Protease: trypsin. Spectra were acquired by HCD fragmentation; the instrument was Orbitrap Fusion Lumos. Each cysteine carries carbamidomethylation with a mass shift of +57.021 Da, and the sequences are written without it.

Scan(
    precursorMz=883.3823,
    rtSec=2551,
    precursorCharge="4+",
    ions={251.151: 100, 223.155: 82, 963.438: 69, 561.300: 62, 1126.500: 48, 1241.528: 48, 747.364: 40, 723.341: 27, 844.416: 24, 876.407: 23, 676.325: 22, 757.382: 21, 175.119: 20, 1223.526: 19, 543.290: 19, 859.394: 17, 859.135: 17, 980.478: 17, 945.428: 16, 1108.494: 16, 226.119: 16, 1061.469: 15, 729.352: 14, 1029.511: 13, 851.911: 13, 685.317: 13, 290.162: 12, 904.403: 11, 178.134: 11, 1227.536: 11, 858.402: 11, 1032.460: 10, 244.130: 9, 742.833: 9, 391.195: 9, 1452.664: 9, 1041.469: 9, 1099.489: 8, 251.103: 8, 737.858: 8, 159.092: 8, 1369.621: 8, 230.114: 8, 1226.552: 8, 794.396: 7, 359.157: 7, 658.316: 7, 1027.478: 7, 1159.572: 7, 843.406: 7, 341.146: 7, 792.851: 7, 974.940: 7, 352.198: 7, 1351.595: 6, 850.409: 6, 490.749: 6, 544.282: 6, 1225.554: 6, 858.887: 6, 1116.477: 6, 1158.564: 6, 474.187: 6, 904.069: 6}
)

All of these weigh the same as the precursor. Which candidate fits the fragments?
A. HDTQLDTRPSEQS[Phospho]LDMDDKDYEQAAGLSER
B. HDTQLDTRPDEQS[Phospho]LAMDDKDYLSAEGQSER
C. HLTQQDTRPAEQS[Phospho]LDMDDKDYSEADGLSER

Choice C, HLTQQDTRPAEQS[Phospho]LDMDDKDYSEADGLSER.

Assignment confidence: highly likely, 95%
Identified fragments: 175.119 = y1 | 223.155 = a2 | 230.114 = internal TQ | 244.130 = y4-17(2+) | 251.103 = internal YS | 251.151 = b2 | 352.198 = b3 | 359.157 = internal DDK | 391.195 = y3 | 474.187 = internal DDKD | 490.749 = b8(2+) | 543.290 = y5-18 | 561.300 = y5 | 658.316 = y6-18 | 676.325 = y6 | 685.317 = y12(2+) | 723.341 = b6 | 729.352 = y7-18 | 737.858 = b13-98(2+) | 742.833 = y13(2+) | 747.364 = y7 | 794.396 = b14-98(2+) | 851.911 = b15-98(2+) | 858.402 = y8-18 | 858.887 = parent-98(4+) | 859.135 = parent-98(4+)+i | 876.407 = y8 | 945.428 = y9-18 | 963.438 = y9 | 974.940 = b17-98(2+) | 1032.460 = b18-98(2+) | 1108.494 = y10-18 | 1126.500 = y10 | 1223.526 = y11-18 | 1241.528 = y11 | 1369.621 = y12